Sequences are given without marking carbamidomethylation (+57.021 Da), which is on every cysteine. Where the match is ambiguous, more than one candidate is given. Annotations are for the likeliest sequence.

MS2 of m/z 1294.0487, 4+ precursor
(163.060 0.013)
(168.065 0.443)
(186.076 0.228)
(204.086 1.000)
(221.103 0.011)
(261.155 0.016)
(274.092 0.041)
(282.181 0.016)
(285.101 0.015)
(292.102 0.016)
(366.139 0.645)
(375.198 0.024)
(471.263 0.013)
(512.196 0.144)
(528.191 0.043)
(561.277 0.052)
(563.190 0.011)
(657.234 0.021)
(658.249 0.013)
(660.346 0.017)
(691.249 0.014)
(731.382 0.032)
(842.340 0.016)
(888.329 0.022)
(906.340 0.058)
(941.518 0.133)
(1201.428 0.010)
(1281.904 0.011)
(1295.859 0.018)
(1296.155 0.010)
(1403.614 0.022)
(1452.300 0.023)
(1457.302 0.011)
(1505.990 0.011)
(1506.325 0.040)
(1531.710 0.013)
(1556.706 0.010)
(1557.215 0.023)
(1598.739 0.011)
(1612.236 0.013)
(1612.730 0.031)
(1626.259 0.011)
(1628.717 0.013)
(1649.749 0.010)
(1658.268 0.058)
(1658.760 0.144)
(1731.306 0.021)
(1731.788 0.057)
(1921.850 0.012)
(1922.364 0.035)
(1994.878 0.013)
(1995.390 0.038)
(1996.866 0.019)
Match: unidentified
Measured neutral mass: 5172.166 Da

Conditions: Tissue samples come in paired C and N pieces from nine donors (G2–G10), possibly cancer and adjacent normal tissue. Plasma and RB samples were processed in triplicate with additional pretreatment variants (SMSC, RPR). Cleavage enzyme: trypsin. Fragmentation was carried out by HCD.